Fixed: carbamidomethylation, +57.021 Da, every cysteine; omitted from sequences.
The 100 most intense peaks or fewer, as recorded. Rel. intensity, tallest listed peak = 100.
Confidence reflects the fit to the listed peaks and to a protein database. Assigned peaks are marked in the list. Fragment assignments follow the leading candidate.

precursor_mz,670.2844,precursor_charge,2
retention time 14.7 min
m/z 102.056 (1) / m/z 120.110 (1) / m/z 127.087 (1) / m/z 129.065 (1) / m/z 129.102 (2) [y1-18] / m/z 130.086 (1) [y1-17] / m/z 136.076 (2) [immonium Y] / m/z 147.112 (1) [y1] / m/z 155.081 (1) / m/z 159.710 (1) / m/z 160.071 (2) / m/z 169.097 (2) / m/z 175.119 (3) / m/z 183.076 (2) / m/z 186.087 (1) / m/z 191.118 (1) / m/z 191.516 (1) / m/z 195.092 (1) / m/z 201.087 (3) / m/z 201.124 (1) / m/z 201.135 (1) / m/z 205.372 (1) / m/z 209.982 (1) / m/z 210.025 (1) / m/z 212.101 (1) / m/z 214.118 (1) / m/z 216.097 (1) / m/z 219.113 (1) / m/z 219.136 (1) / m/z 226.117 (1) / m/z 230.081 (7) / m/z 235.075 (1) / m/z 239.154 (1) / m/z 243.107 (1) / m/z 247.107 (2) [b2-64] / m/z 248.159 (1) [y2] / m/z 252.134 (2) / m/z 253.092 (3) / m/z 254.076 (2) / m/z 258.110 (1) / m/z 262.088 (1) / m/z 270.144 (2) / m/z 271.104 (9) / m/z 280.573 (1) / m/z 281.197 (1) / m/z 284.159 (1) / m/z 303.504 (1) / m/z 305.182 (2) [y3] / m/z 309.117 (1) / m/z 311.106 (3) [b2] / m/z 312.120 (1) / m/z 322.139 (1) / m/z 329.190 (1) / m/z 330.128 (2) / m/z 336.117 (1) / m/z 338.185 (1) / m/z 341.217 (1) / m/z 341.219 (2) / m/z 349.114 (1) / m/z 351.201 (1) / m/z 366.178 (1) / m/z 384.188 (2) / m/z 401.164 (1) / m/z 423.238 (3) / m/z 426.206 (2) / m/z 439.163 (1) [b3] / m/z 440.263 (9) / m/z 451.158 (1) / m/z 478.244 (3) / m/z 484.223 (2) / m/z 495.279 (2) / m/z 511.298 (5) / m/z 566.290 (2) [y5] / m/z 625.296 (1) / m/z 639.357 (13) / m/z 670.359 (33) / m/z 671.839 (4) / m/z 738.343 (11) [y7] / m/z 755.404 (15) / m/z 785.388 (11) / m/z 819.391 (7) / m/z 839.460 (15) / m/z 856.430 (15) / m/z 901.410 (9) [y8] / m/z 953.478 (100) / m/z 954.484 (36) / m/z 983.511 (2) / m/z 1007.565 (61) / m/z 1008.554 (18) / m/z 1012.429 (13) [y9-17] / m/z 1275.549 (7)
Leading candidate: YM[Oxidation]QYGDNFGTK
Est. probability: 0.90
Modified residues: oxidation on M2 | Mass error: -0.6 ppm | Measured neutral mass: 1338.554 Da | Order not shown by the fragments: Y1-M2, G5-D6, N7-F8

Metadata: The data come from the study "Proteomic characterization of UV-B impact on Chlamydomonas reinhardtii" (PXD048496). Origin (species): Chlamydomonas reinhardtii. Conditions of this sample: material: cells, membrane-enriched pellet; treatment: control (UV-B blocked); time: 16 h; medium: High Salt Medium. Proteins were proteolysed with trypsin. These spectra were measured on Q Exactive HF.